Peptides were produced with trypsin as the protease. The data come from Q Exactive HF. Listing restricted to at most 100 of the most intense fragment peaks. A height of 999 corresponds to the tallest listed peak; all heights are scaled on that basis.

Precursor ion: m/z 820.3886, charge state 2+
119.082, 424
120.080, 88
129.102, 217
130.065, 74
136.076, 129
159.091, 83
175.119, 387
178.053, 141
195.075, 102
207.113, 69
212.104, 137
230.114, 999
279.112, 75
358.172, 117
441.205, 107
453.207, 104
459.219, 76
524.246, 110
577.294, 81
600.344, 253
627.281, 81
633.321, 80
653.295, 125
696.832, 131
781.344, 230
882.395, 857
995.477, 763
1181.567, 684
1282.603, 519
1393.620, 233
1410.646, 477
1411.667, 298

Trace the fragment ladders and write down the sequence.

For the precursor at m/z 820.3886 in charge state 2+, the neutral mass is 1638.763 Da.

y ions: C-terminus first, starting mass water plus a proton (19.018):
y1 175.119: +156.101 = R
y3 453.207: +278.088 = possibly D + Y, or M + M(+15.99)
y4 524.246: +71.039 = A
y5 653.295: +129.049 = E
y6 781.344: +128.049 = Q
y7 882.395: +101.051 = T
y8 995.477: +113.082 = L/I
y9 1181.567: +186.090 = W
y10 1282.603: +101.036 = T
Delta (MH+ - last y): 357.17 = residues left unassigned

In the b series, reading runs from the N-terminus and begins at a proton (1.007):
b2 230.114: +229.107 = possibly Q + T
b3 358.172: +128.058 = Q
b4 459.219: +101.047 = T

Result: <gap 229.107>QTWLTQEA<gap 278.088>R, incomplete where a mass is shown. Each L may be isoleucine.

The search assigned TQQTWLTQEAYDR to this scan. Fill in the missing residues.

- TQ: calculated 229.106, observed 229.107
- YD: calculated 278.090, observed 278.088
Total: 1638.764 Da calculated, 1638.763 Da from the precursor.

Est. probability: 0.99
Ions assigned:
m/z 136.08: imm(Y)
m/z 159.09: imm(W)
m/z 175.12: y1
m/z 212.10: b2-H2O
m/z 230.11: b2
m/z 358.17: b3
m/z 441.21: b4-H2O
m/z 453.21: y3
m/z 459.22: b4
m/z 524.25: y4
m/z 627.28: b5-H2O
m/z 653.30: y5
m/z 696.83: y11-H2O^2+
m/z 781.34: y6
m/z 882.40: y7
m/z 995.48: y8
m/z 1181.57: y9
m/z 1282.60: y10